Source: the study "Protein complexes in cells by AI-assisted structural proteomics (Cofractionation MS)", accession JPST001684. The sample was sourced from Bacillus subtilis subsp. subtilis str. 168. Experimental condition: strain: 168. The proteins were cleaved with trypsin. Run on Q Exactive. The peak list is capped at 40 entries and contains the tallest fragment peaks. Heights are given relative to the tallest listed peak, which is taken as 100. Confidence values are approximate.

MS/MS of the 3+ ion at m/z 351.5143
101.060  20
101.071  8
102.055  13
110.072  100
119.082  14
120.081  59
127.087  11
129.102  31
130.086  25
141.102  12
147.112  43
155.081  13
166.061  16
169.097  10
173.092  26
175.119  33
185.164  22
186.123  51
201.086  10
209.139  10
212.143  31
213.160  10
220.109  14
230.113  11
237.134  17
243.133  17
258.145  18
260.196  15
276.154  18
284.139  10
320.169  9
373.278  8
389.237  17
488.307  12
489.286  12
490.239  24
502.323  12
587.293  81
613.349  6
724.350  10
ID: TQVHPWER
Confidence: firm
Other contenders: none close
Monoisotopic mass: 1051.5199 Da; Matched intensity: 32%; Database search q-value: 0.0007; Protein match: Glutamine synthetase (glnA, P12425); Protein's organism: Bacillus subtilis
Fragment matches: [(101.071, "Q immonium"), (102.055, "E immonium"), (110.072, "H immonium"), (175.119, "y1"), (230.113, "b2"), (490.239, "y3"), (587.293, "y4"), (724.350, "y5")]